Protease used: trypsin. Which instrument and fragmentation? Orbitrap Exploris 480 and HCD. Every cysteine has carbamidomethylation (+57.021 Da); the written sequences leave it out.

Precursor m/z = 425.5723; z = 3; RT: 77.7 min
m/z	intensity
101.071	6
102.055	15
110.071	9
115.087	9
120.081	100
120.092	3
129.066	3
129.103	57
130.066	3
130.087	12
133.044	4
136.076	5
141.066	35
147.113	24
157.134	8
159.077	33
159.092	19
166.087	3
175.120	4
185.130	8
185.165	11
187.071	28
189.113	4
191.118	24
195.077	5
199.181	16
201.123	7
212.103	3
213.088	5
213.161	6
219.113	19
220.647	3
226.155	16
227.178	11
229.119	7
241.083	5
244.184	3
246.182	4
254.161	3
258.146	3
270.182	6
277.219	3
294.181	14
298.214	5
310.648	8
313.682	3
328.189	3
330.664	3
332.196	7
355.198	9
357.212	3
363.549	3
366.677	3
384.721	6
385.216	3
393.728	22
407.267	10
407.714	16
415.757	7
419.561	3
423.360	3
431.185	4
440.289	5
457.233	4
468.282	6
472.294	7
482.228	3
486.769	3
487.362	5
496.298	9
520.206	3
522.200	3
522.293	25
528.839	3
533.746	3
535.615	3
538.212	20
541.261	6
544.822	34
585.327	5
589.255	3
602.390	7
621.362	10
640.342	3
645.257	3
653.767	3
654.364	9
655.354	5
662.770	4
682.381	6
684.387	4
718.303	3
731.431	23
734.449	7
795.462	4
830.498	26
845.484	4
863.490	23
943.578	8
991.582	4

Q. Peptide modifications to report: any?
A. No modifications to list.

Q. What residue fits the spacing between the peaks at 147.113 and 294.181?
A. Subtraction gives 147.068, which matches the residue mass of phenylalanine (F) (147.068).

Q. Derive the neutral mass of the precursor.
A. 1273.695 Da; that is (m/z − 1.00728) times 3.

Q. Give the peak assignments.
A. 102.055 (imm E), 120.081 (imm F), 129.103 (y1-H2O), 130.087 (y1-NH3), 147.113 (y1), 159.077 (a2), 187.071 (b2), 294.181 (y2), 328.189 (internal IVD), 355.198 (internal PKE), 363.549 (y9+++), 407.267 (y3), 457.233 (internal EIVD), 468.282 (internal PKEI), 496.298 (y8++), 522.293 (y4), 541.261 (b5), 544.822 (y9++), 621.362 (y5), 682.381 (internal PKEIVD), 734.449 (y6), 845.484 (y7-H2O), 863.490 (y7), 991.582 (y8)

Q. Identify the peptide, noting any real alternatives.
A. ADPKEIVDLFK (very strong)
Probable co-eluting peptide: FALLVEDLKVK (3+, m/z 425.60): 219.113 (b2), 246.182 (y2), 332.196 (b3), 487.362 (y4), 602.390 (y5), 731.431 (y6), 830.498 (y7), 943.578 (y8)